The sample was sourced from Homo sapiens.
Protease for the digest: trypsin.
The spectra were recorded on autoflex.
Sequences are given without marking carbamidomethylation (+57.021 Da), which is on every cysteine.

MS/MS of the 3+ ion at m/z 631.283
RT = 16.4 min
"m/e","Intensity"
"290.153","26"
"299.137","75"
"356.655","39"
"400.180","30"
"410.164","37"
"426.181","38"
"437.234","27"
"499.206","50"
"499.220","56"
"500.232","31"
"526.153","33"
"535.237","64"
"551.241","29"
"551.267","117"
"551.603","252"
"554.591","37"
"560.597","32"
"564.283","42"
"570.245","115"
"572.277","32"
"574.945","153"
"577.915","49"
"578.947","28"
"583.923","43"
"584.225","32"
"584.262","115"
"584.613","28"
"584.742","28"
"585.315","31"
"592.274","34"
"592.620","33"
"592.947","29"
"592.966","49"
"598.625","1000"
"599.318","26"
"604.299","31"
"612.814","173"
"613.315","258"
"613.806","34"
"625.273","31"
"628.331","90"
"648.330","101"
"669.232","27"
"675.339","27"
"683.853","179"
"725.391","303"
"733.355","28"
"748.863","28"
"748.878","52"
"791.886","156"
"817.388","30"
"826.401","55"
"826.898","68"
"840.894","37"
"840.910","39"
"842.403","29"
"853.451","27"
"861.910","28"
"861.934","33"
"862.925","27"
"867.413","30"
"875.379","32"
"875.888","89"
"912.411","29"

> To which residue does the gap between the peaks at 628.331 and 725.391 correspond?
Observed 97.060, residue mass 97.053, matched to proline (P).

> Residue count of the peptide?
It contains 17 residues.

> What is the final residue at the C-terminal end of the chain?
Arginine, i.e. R.

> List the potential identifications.
AAS(+79.97)SEAAPHHQPPLENR
Reliability: 0.95
Close rivals: AASS(+79.97)EAAPHHQPPLENR (prob. 0.05)
The site of the modification is ambiguous.

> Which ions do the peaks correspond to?
y5 at 628.331 | y6 at 725.391 | y7 at 853.451 | y9^2+ at 564.283 | y10^2+ at 612.814 | y11^2+ at 648.330 | y12^2+ at 683.853 | y14^2+ at 791.886 | y15^2+ at 875.379 | y15^3+ at 583.923 | b5 at 526.153 | b11^2+ at 584.225 | y10-NH3^2+ at 604.299 | y12-NH3^2+ at 675.339 | y15-H3PO4^2+ at 826.401 | y16-H3PO4^2+ at 861.910 | b4-H3PO4 at 299.137 | b6-H3PO4 at 499.220 | b7-H3PO4 at 570.245 | b11-H3PO4^2+ at 535.237 | prec-H3PO4^3+ at 598.625 | prec-H2O^3+ at 625.273 | PHHQ internal at 500.232 | y10^2+ iso1 at 613.315 | y15-H3PO4^2+ iso1 at 826.898